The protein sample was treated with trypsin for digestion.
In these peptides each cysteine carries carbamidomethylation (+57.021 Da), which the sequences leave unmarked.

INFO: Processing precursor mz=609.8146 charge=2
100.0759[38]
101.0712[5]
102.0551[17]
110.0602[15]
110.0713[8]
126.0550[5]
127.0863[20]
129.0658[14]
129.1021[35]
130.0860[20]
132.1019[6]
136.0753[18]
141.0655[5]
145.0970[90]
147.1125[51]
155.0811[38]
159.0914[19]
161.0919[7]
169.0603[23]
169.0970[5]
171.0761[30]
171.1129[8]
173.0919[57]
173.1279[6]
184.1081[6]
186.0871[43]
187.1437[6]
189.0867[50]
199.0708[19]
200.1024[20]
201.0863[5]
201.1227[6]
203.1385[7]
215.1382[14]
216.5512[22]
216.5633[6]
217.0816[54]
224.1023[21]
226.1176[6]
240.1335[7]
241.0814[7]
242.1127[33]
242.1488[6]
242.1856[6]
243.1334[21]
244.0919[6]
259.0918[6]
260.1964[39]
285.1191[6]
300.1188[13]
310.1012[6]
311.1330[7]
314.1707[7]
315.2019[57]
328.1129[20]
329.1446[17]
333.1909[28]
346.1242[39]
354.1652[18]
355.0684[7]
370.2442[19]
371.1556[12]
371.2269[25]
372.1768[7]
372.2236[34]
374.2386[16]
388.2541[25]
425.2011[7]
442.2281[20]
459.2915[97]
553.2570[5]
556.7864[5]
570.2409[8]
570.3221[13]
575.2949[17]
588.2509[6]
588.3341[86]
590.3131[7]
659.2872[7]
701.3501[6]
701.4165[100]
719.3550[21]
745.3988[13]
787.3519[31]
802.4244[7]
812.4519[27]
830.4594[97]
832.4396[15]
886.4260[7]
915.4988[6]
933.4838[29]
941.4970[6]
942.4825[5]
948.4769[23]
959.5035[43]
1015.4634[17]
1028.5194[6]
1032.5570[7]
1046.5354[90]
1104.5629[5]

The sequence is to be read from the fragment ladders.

Taking the precursor at m/z 609.8146 with its charge of 2+, we get a neutral mass of 1217.615 Da.

y ions read from the C-terminal end; the starting point is water plus a proton (19.018):
y1 147.1125: +128.0947 = K
y2 260.1964: +113.0839 = L/I
y3 388.2541: +128.0577 = Q
y4 459.2915: +71.0374 = A
y5 588.3341: +129.0426 = E
y6 701.4165: +113.0824 = L/I
y7 830.4594: +129.0429 = E
y8 959.5035: +129.0441 = E
y9 1046.5354: +87.0319 = S
The gap from the last y ion to the whole peptide (MH+) is 172.09, which corresponds to maybe A + T; order not shown

Sequence with mass gaps: {172.09}SEELEAQLK. Each L may be isoleucine.

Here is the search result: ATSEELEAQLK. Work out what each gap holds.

Gap 172.09 -> AT (172.085)
Whole peptide: calculated 1217.614 Da, measured 1217.615.

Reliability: 99%
Identified fragments: 147.11 y1; 260.20 y2; 388.25 y3; 459.29 y4; 588.33 y5; 701.42 y6; 830.46 y7; 959.50 y8; 1046.54 y9; 173.09 b2; 129.10 y1-H2O; 130.09 y1-NH3; 242.19 y2-H2O; 370.24 y3-H2O; 371.23 y3-NH3; 570.32 y5-H2O; 812.45 y7-H2O; 941.50 y8-H2O; 942.48 y8-NH3; 1028.52 y9-H2O; 155.08 b2-H2O; 242.11 b3-H2O; 371.16 b4-H2O; 145.10 a2; 161.09 int(TS-CO); 171.08 int(TS-H2O); 189.09 int(TS); 199.07 int(SE-H2O); 200.10 int(AQ); 201.09 int(EA); 215.14 int(EL-CO); 217.08 int(SE); 241.08 int(EE-H2O); 242.15 int(QL); 243.13 int(EL); 259.09 int(EE); 311.13 int(EAQ-H2O); 314.17 int(LEA); 328.11 int(SEE-H2O); 329.14 int(EAQ); 346.12 int(SEE); 354.17 int(EEL-H2O); 372.18 int(EEL); 442.23 int(LEAQ); 101.07 imm Q; 102.06 imm E